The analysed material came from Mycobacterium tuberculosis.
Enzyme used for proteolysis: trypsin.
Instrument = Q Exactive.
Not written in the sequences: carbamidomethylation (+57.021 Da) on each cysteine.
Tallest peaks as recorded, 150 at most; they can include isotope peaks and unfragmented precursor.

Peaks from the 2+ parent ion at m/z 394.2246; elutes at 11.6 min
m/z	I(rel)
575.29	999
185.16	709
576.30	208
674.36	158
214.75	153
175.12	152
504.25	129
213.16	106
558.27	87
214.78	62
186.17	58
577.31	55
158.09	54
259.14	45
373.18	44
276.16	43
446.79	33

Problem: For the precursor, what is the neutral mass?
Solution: That works out to 786.435 Da: (m/z − 1.00728) × 2.

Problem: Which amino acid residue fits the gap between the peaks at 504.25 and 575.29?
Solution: Between the peaks lies a gap of 71.04, matching alanine (A), for which the residue mass is 71.04.

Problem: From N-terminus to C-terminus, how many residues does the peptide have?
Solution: Residue count: 7.

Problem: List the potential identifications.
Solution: LVANNTR, probability 0.99

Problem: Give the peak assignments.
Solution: 175.12 y1+ +R | 276.16 y2+ +T | 504.25 y4+ +NN | 575.29 y5+ +A | 674.36 y6+ +V | 213.16 b2+ +LV | 158.09 y1-NH3+ | 259.14 y2-NH3+ | 373.18 y3-NH3+ | 558.27 y5-NH3+ | 185.16 a2+ | 186.17 a2+ 13C